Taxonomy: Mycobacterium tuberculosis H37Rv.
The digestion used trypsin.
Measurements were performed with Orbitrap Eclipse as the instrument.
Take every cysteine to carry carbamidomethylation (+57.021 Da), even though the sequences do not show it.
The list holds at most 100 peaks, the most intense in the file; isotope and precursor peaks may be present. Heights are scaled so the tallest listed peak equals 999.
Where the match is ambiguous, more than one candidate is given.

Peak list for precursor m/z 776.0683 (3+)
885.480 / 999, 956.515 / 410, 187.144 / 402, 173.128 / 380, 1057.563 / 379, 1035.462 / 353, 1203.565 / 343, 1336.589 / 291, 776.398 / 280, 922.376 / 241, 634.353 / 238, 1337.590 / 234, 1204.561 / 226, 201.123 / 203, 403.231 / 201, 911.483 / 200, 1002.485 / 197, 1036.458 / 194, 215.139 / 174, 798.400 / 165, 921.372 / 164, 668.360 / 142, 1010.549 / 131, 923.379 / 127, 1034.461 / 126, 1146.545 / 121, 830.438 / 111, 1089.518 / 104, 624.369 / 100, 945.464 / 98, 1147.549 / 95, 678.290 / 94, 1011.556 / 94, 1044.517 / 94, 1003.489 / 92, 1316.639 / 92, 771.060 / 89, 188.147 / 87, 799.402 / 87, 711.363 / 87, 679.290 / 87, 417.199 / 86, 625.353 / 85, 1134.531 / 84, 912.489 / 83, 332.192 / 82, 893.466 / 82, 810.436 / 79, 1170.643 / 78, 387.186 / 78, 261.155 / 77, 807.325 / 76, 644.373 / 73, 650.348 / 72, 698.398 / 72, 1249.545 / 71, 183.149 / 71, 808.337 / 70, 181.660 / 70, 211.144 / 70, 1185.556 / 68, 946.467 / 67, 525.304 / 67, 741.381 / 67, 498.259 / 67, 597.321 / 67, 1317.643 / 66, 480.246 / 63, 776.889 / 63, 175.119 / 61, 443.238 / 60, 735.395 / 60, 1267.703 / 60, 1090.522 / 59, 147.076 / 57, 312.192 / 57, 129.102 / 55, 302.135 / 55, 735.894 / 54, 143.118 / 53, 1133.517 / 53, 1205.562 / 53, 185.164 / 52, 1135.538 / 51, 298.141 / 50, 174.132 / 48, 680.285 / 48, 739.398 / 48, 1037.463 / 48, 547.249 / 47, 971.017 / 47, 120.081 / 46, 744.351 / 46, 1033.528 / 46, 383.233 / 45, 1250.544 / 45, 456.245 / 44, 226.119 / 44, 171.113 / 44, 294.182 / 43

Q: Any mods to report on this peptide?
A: Yes, record deamidation on N17.

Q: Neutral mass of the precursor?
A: 2325.183 Da; that is (m/z − 1.00728) times 3.

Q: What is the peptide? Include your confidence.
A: TVADPGSLGIVLGGSGN[Deamidated]GEQIAANK
ID confidence: very strong

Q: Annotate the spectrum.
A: y1-H2O+ = 129.102; a2+ = 173.128; a2+ 13C = 174.132; b2+ = 201.123; y2+ = 261.155; y3+ = 332.192; b4+ = 387.186; y4+ = 403.231; internal PGSLGI = 525.304; y6+ = 644.373; b8+ = 741.381; b9+ = 798.400; b9+ 13C = 799.402; y8+ = 830.438; y19++ = 893.466; b10+ = 911.483; b10+ 13C = 912.489; y9+ = 945.464; y9+ 13C = 946.467; y10+ = 1002.485; y10+ 13C = 1003.489; b11+ = 1010.549; b11+ 13C = 1011.556; y11+ = 1089.518; y11+ 13C = 1090.522; y12+ = 1146.545; y12+ 13C = 1147.549; y13-H2O+ = 1185.556; y13+ = 1203.565; y13+ 13C = 1204.561; y13+ 13C2 = 1205.562; y14+ = 1316.639; y14+ 13C = 1317.643

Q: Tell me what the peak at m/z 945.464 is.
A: The peak at m/z 945.464 comes from y9+, that is, the last 9 residues (NGEQIAANK), charge 1+.

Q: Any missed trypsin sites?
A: There are none.

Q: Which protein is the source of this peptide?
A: Ribose-5-phosphate isomerase B (rpiB, P9WKD7), residues 57 to 81.

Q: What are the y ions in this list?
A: y2, y3, y4, y6, y8, y9, y10, y11, y12, y13, y14 and y19.